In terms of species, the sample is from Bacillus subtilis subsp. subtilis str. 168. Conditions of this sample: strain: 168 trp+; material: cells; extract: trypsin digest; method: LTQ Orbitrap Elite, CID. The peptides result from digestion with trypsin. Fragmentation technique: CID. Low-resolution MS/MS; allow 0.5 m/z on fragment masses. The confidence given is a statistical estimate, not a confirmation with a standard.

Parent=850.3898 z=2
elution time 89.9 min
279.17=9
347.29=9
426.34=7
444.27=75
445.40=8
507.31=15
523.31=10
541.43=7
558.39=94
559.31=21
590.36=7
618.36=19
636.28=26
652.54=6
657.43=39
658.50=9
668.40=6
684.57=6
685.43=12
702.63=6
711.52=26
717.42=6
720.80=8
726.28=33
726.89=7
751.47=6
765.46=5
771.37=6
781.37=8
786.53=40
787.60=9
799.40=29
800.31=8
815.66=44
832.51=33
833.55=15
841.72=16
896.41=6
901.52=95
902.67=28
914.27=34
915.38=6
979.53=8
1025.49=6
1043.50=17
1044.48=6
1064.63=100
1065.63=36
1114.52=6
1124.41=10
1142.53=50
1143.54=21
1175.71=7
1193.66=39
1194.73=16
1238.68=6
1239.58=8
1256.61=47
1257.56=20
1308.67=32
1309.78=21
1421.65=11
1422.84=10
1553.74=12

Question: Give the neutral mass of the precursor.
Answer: Take the m/z, subtract 1.00728, multiply what remains by 2, and you get 1698.765 Da.

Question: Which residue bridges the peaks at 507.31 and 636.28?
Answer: Gap: 128.97 | Match: glutamate (E) | Residue mass: 129.04

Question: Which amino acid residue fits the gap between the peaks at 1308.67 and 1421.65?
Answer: Peak-to-peak difference 112.98; matches leucine or isoleucine (L/I), residue mass 113.08.

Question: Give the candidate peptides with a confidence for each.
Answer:
1) YDLDEYDEVNPSLK, 99%

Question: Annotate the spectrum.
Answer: b2 279.17 | y3 347.29 | y4-H2O 426.34 | y4 444.27 | y4 isotope 445.40 | b4 507.31 | y5-NH3 541.43 | y5 558.39 | y5 isotope 559.31 | b5-H2O 618.36 | b5 636.28 | y6 657.43 | y6 isotope 658.50 | y12-H2O++ 702.63 | y12++ 711.52 | a6 771.37 | b6-H2O 781.37 | y7 786.53 | y7 isotope 787.60 | b6 799.40 | b6 isotope 800.31 | precursor-H2O++ 841.72 | b7-H2O 896.41 | y8 901.52 | y8 isotope 902.67 | b7 914.27 | b7 isotope 915.38 | b8-H2O 1025.49 | b8 1043.50 | b8 isotope 1044.48 | y9 1064.63 | y9 isotope 1065.63 | a9 1114.52 | b9 1142.53 | b9 isotope 1143.54 | y10-H2O 1175.71 | y10 1193.66 | y10 isotope 1194.73 | b10-H2O 1238.68 | b10-NH3 1239.58 | b10 1256.61 | b10 isotope 1257.56 | y11 1308.67 | y11 isotope 1309.78 | y12 1421.65 | y12 isotope 1422.84 | b13 1553.74

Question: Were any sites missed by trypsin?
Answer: Count: 0.

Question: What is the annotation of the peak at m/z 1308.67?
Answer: The m/z 1308.67 peak is y11, meaning the last 11 residues (DEYDEVNPSLK), charge 1+.

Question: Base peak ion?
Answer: Ion: y9. m/z: 1064.63. Corresponds to the last 9 residues (YDEVNPSLK), charge 1+.